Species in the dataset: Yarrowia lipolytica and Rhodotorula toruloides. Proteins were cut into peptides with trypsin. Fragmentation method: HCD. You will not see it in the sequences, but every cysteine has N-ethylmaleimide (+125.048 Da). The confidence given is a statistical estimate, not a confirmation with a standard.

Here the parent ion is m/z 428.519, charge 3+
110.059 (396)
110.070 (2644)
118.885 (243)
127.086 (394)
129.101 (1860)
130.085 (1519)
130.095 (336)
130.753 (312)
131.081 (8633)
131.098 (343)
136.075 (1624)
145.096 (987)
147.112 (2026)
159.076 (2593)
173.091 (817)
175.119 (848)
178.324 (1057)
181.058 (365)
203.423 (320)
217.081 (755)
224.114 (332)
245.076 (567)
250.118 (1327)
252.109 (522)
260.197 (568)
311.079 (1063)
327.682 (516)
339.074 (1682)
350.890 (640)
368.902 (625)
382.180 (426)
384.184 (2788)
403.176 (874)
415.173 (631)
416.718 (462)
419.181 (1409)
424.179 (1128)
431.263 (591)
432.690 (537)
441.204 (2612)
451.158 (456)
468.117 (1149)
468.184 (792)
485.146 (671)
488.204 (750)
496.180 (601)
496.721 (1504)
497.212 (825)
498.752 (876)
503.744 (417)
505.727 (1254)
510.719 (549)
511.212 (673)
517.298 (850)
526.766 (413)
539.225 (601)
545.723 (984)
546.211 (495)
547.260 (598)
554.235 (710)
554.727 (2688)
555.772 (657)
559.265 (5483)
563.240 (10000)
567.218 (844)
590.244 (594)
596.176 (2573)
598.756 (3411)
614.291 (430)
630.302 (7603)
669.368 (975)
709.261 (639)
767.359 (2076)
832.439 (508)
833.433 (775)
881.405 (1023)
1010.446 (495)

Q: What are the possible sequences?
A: SADENHAGVCR - 99%

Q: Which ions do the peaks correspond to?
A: [(175.119, "y1 +R"), (403.176, "y2 +C"), (559.265, "y4 +GV"), (630.302, "y5 +A"), (767.359, "y6 +H"), (384.184, "y6(2+)"), (881.405, "y7 +N"), (441.204, "y7(2+)"), (1010.446, "y8 +E"), (505.727, "y8(2+)"), (563.240, "y9(2+) +D"), (598.756, "y10(2+) +A"), (159.076, "b2 +SA"), (432.690, "y7-NH3(2+)"), (496.721, "y8-H2O(2+)"), (497.212, "y8-NH3(2+)"), (554.235, "y9-H2O(2+)"), (554.727, "y9-NH3(2+)"), (590.244, "y10-NH3(2+)"), (546.211, "b10-H2O(2+)"), (131.081, "a2"), (217.081, "internal-DE-CO"), (224.114, "internal-NH-CO"), (245.076, "internal-DE"), (252.109, "internal-NH"), (496.180, "internal-DENH"), (110.070, "immonium H")]

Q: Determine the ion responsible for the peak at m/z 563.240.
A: Peak m/z 563.240 -> y9(2+): the last 9 residues (DENHAGVCR), charge 2+.

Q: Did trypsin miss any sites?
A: Zero missed sites.

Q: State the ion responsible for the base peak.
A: m/z 563.240 represents y9(2+), namely the last 9 residues (DENHAGVCR), charge 2+.